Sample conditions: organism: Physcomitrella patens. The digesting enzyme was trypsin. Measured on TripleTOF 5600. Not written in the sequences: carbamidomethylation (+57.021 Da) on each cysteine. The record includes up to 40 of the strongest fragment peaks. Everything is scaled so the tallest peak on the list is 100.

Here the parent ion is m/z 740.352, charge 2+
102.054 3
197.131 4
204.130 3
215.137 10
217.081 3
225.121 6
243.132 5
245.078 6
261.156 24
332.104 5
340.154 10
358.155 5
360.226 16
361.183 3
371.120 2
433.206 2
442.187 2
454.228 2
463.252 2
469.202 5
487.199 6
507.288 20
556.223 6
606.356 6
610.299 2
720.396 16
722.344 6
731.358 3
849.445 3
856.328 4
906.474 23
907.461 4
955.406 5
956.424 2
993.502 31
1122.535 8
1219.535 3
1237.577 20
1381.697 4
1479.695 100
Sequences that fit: {"ELDESGENVFVGGK": "almost certain, 99%"}
Modifications: none
Molecular formula: C63H98N16O25
Calculated monoisotopic mass: 1478.6889 Da
Backbone bonds with an ion: 11 of 13
Observed mass: 1478.689 Da
Fragment ions:
102.054 3 a1
197.131 4 unassigned
204.130 3 y2
215.137 10 a2
217.081 3 int(ES)
225.121 6 b2-H2O
243.132 5 b2
245.078 6 unassigned
261.156 24 y3
332.104 5 int(DES)
340.154 10 b3-H2O
358.155 5 b3
360.226 16 y4
361.183 3 int(NVF)
371.120 2 unassigned
433.206 2 unassigned
442.187 2 unassigned
454.228 2 unassigned
463.252 2 unassigned
469.202 5 b4-H2O
487.199 6 b4
507.288 20 y5
556.223 6 b5-H2O
606.356 6 y6
610.299 2 unassigned
720.396 16 y7
722.344 6 unassigned
731.358 3 parent-H2O^2
849.445 3 y8
856.328 4 b8-H2O
906.474 23 y9
907.461 4 unassigned
955.406 5 b9-H2O
956.424 2 unassigned
993.502 31 y10
1122.535 8 y11
1219.535 3 b11
1237.577 20 y12
1381.697 4 unassigned
1479.695 100 unassigned